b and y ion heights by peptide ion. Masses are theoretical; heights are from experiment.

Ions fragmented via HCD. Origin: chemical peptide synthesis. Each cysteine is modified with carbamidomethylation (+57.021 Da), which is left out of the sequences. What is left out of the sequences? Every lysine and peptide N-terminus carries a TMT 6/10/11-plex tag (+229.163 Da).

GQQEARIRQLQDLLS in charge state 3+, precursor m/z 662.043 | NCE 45
672.351   100 b4,
543.309   97 b3,
415.250   71 b2,
584.841   55 b8²⁺,
287.192   45 b1,
826.955   45 b12²⁺,
450.248   39 b6²⁺,
705.412   34 b10²⁺,
219.134   32 y2,
769.442   32 b11²⁺,
743.389   18 b5,
688.388   13 y6,
106.050   11 y1,
648.870   11 b9²⁺,
656.888   11 y11²⁺,
506.790   8 b7²⁺

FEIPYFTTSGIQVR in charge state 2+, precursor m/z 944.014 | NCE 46
506.281   100 b2,
377.239   60 b1,
619.365   29 b3,
175.119   26 y1,
879.481   11 b5,
716.418   5 b4,
1268.663   5 y11,
274.187   4 y2,
572.352   4 y5,
659.383   4 y6,
402.246   3 y3,
760.431   3 y7,
861.479   3 y8,
1008.547   3 y9,
515.330   2 y4,
1171.611   2 y10,
1026.550   1 b6

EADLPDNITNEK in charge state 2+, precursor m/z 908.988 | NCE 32
545.277   100 b3,
1159.616   40 y8,
658.361   38 b4,
1272.700   26 y9,
947.536   22 y6,
870.441   21 b6,
376.276   19 y1,
720.409   19 y4,
359.213   17 b1,
619.361   10 y3,
430.250   9 b2,
505.318   8 y2,
984.484   8 b7,
1097.568   7 b8,
1458.764   6 y11,
833.493   5 y5,
1441.701   5 b11,
1062.563   4 y7,
1387.727   4 y10,
1312.658   3 b10,
580.311   2 y8²⁺,
755.414   2 b5,
1198.615   2 b9

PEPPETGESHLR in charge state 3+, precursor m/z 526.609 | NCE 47
456.266   100 b2,
553.318   25 b3,
175.119   16 y1,
512.294   14 y4,
698.358   9 y6,
799.406   9 y7,
288.203   8 y2,
425.262   5 y3,
779.414   4 b5,
213.135   3 y3²⁺,
641.337   3 y5,
256.651   2 y4²⁺,
327.223   2 b1,
928.448   2 y8,
1025.501   2 y9

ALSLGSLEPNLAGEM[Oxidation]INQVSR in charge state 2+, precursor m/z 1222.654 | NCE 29
1000.588   100 b8,
1444.721   47 y13,
614.407   28 b4,
501.323   27 b3,
871.545   27 b7,
414.291   26 b2,
758.461   23 b6,
301.207   20 b1,
671.429   17 b5,
1395.804   11 b12,
1573.764   11 y14,
1049.504   10 y9,
1324.767   10 b11,
1830.901   10 y17,
1120.542   8 y10,
175.119   6 y1,
262.151   6 y2,
603.321   6 y5,
863.440   6 y7,
1211.683   6 b10,
1581.869   6 b14,
361.219   4 y3,
716.405   4 y6,
1686.848   4 y15,
1773.880   4 y16,
489.278   3 y4,
1233.626   3 y11,
1943.985   3 y18,
1097.640   2 b9,
1347.669   2 y12,
1452.826   2 b13,
1841.988   2 b16,
722.864   1 y13²⁺,
992.483   1 y8,
1728.904   1 b15

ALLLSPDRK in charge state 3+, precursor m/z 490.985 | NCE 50
414.291   100 b2,
301.207   83 b1,
527.375   53 b3,
376.276   26 y1,
266.692   8 y2²⁺,
640.460   8 b4,
532.377   4 y2,
744.457   2 y4,
831.489   2 y5,
944.573   2 y6,
372.732   1 y4²⁺

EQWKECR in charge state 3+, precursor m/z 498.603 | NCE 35
580.329   100 b5²⁺,
335.150   81 y2,
515.808   48 b4²⁺,
175.119   42 y1,
660.345   29 b6²⁺,
487.271   20 b2,
568.298   19 y6²⁺,
359.213   17 b1,
504.268   7 y5²⁺,
464.192   5 y3,
673.351   4 b3

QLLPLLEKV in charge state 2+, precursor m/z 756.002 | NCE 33
927.608   100 y6,
584.397   99 b3,
471.313   55 b2,
358.229   43 b1,
697.463   24 b8²⁺,
475.344   20 y2,
1040.692   20 y7,
1153.776   15 y8,
604.387   13 y3,
717.471   9 y4,
1036.660   8 b7,
794.534   7 b5,
907.618   6 b6,
464.307   3 y6²⁺,
830.555   3 y5,
681.450   2 b4

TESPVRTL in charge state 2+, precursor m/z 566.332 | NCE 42
547.292   100 b3,
460.260   43 b2,
450.261   35 b6²⁺,
672.404   31 y6,
743.414   23 b5,
233.150   22 y2,
331.218   21 b1,
585.372   12 y5,
500.785   10 b7²⁺,
132.102   9 y1,
801.446   9 y7,
389.251   8 y3,
644.345   4 b4

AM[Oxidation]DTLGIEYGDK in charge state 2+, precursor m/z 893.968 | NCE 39
376.276   100 y1,
301.207   33 b1,
711.387   31 y4,
548.324   27 y3,
1010.536   23 y7,
840.430   22 y5,
563.270   15 b3,
1224.667   15 y9,
1123.620   12 y8,
491.303   9 y2,
834.423   8 b6,
953.514   7 y6,
664.317   6 b4,
777.401   4 b5,
1076.550   3 b8,
1339.694   3 y10,
448.243   2 b2

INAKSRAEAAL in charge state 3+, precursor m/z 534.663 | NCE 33
132.102   100 y1,
630.357   100 y6,
203.139   60 y2,
735.943   60 b10²⁺,
443.300   40 b4²⁺,
573.346   40 y9²⁺,
700.425   40 b9²⁺,
343.254   20 b1

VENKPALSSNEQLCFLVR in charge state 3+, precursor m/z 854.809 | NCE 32
465.295   100 b4²⁺,
605.882   96 b7²⁺,
549.340   79 b6²⁺,
814.456   65 b11²⁺,
878.486   56 b12²⁺,
175.119   55 y1,
649.398   50 b8²⁺,
935.513   44 y7,
935.028   32 b13²⁺,
329.239   31 b1,
749.935   30 b10²⁺,
458.281   25 b2,
1117.594   25 y17²⁺,
1352.663   25 y11,
1015.043   23 b14²⁺,
692.914   22 b9²⁺,
1053.072   21 y16²⁺,
694.370   19 y5,
1194.654   18 b17²⁺,
1265.631   16 y10,
807.455   15 y6,
1088.577   14 b15²⁺,
1633.837   13 y14,
534.340   12 y4,
929.582   11 b4,
572.324   10 b3,
387.271   9 y3,
513.821   9 b5²⁺,
817.422   9 y14²⁺,
996.051   9 y15²⁺,
274.187   8 y2,
1064.556   8 y8,
1178.599   7 y9,
1465.747   7 y12

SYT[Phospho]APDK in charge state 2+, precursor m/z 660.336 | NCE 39
376.276   100 y1,
588.355   81 y3,
659.393   47 y4,
317.202   42 b1,
480.266   23 b2,
491.303   7 y2,
944.396   2 b6,
732.317   1 b4

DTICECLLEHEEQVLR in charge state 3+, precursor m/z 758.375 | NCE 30
455.741   100 y7²⁺,
910.474   98 y7,
1039.517   81 y8,
773.415   80 y6,
1008.433   62 b6,
848.402   53 b5,
559.329   49 b3,
175.119   42 y1,
1121.517   40 b7,
644.373   39 y5,
719.360   37 b4,
1152.601   36 y9,
750.855   34 b10²⁺,
815.376   31 b11²⁺,
520.262   30 y8²⁺,
943.927   27 b13²⁺,
576.804   26 y9²⁺,
1363.644   26 b9,
713.361   24 y11²⁺,
993.461   23 b14²⁺,
515.330   21 y4,
1234.601   18 b8,
879.897   17 b12²⁺,
1050.003   16 b15²⁺,
288.203   14 y2,
633.346   13 y10²⁺,
345.197   11 b1,
446.245   11 b2,
387.271   10 y3,
857.898   8 y13²⁺,
964.964   7 y15²⁺,
1265.685   5 y10